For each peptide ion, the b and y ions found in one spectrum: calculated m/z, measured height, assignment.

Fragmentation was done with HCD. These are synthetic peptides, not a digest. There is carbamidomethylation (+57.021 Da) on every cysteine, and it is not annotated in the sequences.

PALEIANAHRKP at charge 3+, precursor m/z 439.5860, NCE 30
[610.349]=999 (y11^2+)
[574.830]=659 (y10^2+)
[169.097]=320 (b2)
[518.288]=290 (y9^2+)
[453.767]=230 (y8^2+)
[906.527]=140 (y8)
[601.344]=80 (b11^2+)
[282.181]=70 (b3)
[1035.569]=70 (y9)
[411.224]=60 (b4)

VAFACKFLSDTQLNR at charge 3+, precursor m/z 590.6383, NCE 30
[833.411]=999 (y7)
[800.401]=919 (y13^2+)
[171.113]=689 (b2)
[1093.564]=689 (y9)
[946.495]=669 (y8)
[835.920]=609 (y14^2+)
[631.352]=579 (y5)
[726.867]=490 (y12^2+)
[691.348]=480 (y11^2+)
[746.379]=420 (y6)
[402.246]=390 (y3)
[530.305]=330 (y4)
[611.333]=210 (y10^2+)
[175.119]=180 (y1)
[318.181]=170 (b3)
[289.162]=140 (y2)
[824.412]=140 (b7)
[1221.659]=140 (y10)
[937.496]=90 (b8)
[677.344]=40 (b6)
[316.180]=30 (y5^2+)

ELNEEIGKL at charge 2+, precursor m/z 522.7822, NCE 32
[317.218]=999 (y3)
[802.430]=649 (y7)
[430.302]=519 (y4)
[559.345]=340 (y5)
[688.388]=290 (y6)
[260.197]=260 (y2)
[132.102]=210 (y1)
[243.134]=200 (b2)
[486.219]=150 (b4)
[357.177]=60 (b3)
[615.262]=50 (b5)
[915.515]=30 (y8)
[401.719]=20 (y7^2+)

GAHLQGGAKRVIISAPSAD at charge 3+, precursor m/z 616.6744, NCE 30
[730.428]=999 (b15^2+)
[389.167]=400 (y4)
[822.471]=390 (b17^2+)
[205.082]=230 (y2)
[694.910]=210 (b14^2+)
[266.125]=170 (b3)
[134.045]=160 (y1)
[651.394]=120 (b13^2+)
[507.267]=90 (b5)
[857.989]=90 (b18^2+)
[379.209]=80 (b4)
[594.852]=70 (b12^2+)
[292.114]=40 (y3)
[460.204]=40 (y5)
[778.955]=40 (b16^2+)
[791.949]=40 (y16^2+)
[538.310]=20 (b11^2+)

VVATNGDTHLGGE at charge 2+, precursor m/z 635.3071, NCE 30
[199.144]=999 (b2)
[1071.470]=999 (y11)
[1000.433]=470 (y10)
[899.385]=440 (y9)
[785.342]=310 (y8)
[270.181]=260 (b3)
[613.294]=230 (y6)
[512.246]=120 (y5)
[500.720]=110 (y10^2+)
[148.060]=100 (y1)
[536.239]=80 (y11^2+)
[205.082]=60 (y2)
[371.229]=60 (b4)
[728.321]=60 (y7)
[1170.539]=60 (y12)
[450.196]=50 (y9^2+)
[262.103]=40 (y3)
[375.187]=30 (y4)
[585.773]=20 (y12^2+)

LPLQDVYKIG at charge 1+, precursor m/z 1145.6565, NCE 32
[567.314]=999 (b5)
[666.382]=935 (b6)
[957.540]=634 (b8)
[1070.625]=559 (b9)
[829.445]=430 (b7)
[211.144]=301 (b2)
[452.287]=258 (b4)

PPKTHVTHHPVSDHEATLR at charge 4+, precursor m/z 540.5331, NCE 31
[562.788]=999 (y10^2+)
[688.024]=538 (y18^3+)
[460.288]=461 (y4)
[518.278]=384 (b9^2+)
[589.330]=384 (y5)
[717.368]=307 (b13^2+)
[363.698]=230 (y6^2+)
[421.212]=230 (y7^2+)
[175.119]=154 (y1)
[524.267]=154 (b14^3+)
[567.281]=154 (b15^3+)
[631.318]=154 (y11^2+)
[726.389]=154 (y6)
[898.489]=154 (b8)
[928.448]=154 (y8)
[389.251]=77 (y3)
[464.728]=77 (y8^2+)
[466.901]=77 (y12^3+)
[612.975]=77 (y16^3+)
[655.673]=77 (y17^3+)
[1124.569]=77 (y10)

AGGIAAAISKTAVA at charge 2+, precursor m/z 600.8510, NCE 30
[299.171]=999 (b4)
[576.335]=669 (y6)
[902.531]=659 (y10)
[189.123]=629 (y2)
[441.246]=629 (b6)
[370.208]=589 (b5)
[760.456]=569 (y8)
[186.087]=500 (b3)
[831.493]=490 (y9)
[512.283]=480 (b7)
[689.419]=480 (y7)
[1012.579]=450 (b12)
[625.367]=360 (b8)
[489.303]=310 (y5)
[471.274]=260 (b11^2+)
[712.399]=180 (b9)
[129.066]=160 (b2)
[506.793]=100 (b12^2+)

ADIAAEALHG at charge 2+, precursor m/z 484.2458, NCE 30
[668.336]=999 (y7)
[597.299]=809 (y6)
[300.155]=390 (b3)
[213.098]=340 (y2)
[526.262]=230 (y5)
[781.420]=170 (y8)
[371.193]=160 (b4)
[187.071]=150 (b2)
[391.214]=140 (y8^2+)
[397.219]=120 (y4)
[326.182]=100 (y3)
[896.447]=40 (y9)
[442.230]=30 (b5)
[642.309]=30 (b7)
[334.672]=20 (y7^2+)
[571.272]=10 (b6)

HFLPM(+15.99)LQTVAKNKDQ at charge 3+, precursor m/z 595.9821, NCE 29
[147.076]=999 (y1)
[285.135]=446 (b2)
[694.864]=375 (y12^2+)
[703.373]=375 (y6)
[398.219]=321 (b3)
[642.307]=321 (b5)
[751.406]=303 (y13^2+)
[903.489]=285 (y8)
[632.336]=196 (y5)
[321.657]=178 (b5^2+)
[755.391]=178 (b6)
[802.442]=178 (y7)
[248.139]=161 (b4^2+)
[504.241]=125 (y4)
[824.940]=125 (y14^2+)
[262.103]=89 (y2)
[352.190]=89 (y6^2+)
[390.198]=71 (y3)
[401.725]=71 (y7^2+)
[492.752]=71 (b8^2+)
[820.435]=71 (b14^2+)
[452.248]=54 (y8^2+)
[572.820]=54 (y10^2+)